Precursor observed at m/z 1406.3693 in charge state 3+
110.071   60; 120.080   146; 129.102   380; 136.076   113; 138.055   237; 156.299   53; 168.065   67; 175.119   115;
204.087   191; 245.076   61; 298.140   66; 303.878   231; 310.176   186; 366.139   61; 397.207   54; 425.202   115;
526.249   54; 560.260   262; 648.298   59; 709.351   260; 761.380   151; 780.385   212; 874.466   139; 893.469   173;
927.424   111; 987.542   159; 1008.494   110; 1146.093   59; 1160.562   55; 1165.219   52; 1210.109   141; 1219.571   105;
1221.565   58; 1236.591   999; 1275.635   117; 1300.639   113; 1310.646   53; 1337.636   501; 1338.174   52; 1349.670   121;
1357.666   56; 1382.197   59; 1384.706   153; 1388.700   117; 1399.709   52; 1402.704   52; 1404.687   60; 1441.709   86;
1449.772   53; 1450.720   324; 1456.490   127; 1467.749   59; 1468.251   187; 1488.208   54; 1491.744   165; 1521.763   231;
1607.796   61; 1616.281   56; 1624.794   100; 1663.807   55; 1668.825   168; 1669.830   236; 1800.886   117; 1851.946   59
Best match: DEFKQLLLTQADKFSPAEVEQMFALTPMDLAGNIDYK [90%]
Precursor mass error: +2.7 ppm
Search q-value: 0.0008
Source protein: Myosin regulatory light chain 2, atrial isoform (MYL7, Q01449)
Protein positions: 125-161
Order not fixed by the main ion series: D1-E2, F3-Q5, T9-D12, K13-M22, P27-M28, G32-I34, Y36-K37
Fragment annotation: 1236.591 y11, 1337.636 y12, 129.102 y1-H2O, 1450.720 y13, 709.351 y6, 1669.830 y15 isotope, 1521.763 y14, 780.385 y7, 310.176 y2, 893.469 y8, 1668.825 y15, 987.542 b8, 1384.706 b12-H2O, 761.380 b6, 120.080 F immonium, 874.466 b7, 425.202 y3, 136.076 Y immonium, 1008.494 y9, 1219.571 y11-NH3, 298.140 int. PAE, 245.076 b2, 648.298 b5, 1663.807 y30-NH3++, 397.207 int. PAEV, 526.249 int. PAEVE, 1402.704 b12

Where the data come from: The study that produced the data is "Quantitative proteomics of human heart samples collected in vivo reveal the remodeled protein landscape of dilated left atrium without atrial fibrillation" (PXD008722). Species of origin: Homo sapiens. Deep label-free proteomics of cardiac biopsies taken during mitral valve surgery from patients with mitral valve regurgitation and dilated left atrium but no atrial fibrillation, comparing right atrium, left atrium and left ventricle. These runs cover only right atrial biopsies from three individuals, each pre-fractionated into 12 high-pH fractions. Sample conditions: material: right atrium biopsy; clinical group: mitral valve regurgitation; fraction: 5. The peptides come from proteins digested with trypsin. The instrument in this experiment was Q Exactive; ions were fragmented by HCD.